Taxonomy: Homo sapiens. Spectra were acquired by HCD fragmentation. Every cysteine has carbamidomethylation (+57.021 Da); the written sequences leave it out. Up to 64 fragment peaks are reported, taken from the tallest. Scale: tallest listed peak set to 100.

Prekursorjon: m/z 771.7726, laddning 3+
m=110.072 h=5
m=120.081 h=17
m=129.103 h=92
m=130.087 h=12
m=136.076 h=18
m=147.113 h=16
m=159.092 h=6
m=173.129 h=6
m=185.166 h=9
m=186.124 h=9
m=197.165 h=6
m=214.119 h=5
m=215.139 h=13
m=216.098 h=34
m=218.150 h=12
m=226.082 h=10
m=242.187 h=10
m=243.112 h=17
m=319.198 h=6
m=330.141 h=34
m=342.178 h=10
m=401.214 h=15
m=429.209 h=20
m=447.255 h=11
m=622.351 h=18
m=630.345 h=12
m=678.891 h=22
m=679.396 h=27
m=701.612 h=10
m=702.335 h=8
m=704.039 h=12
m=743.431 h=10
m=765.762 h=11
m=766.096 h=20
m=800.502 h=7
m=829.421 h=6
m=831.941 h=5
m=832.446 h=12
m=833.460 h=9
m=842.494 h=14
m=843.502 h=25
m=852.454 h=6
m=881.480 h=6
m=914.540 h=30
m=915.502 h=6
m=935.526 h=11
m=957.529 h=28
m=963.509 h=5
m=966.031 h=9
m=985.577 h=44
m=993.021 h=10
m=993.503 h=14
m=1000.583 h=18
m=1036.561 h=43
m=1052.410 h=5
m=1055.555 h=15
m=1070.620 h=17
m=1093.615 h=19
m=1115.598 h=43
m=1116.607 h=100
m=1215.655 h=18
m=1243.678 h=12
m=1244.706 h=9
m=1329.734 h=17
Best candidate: KISDSVLVDIKDTEPLIQTAK
Confidence in the match: 0.99
Competing matches: none close
Calculated mass: 2312.2839 Da | Precursor mass error: +5.2 ppm | Explained intensity: 42% | Cleavages seen: 13 of 20 | Source protein: T-complex protein 1 subunit epsilon (CCT5, P48643) | Position in protein: 150-170 | Precursor neutral mass: 2312.296 Da | Stretches of unproven order: K1-I2, S3-D4, S5-V6, T13-I17
Fragment ions:
147.113 → y1
218.150 → y2
319.198 → y3
447.255 → y4
1000.583 → y9
1115.598 → y10
1243.678 → y11
622.351 → y11++
678.891 → y12++
935.526 → y17++
1036.561 → y19++
242.187 → b2
630.345 → b6
743.431 → b7
842.494 → b8
957.529 → b9
1070.620 → b10
129.103 → y1-H2O
130.087 → y1-NH3
765.762 → parent-H2O+++
766.096 → parent-NH3+++
679.396 → y12++ iso1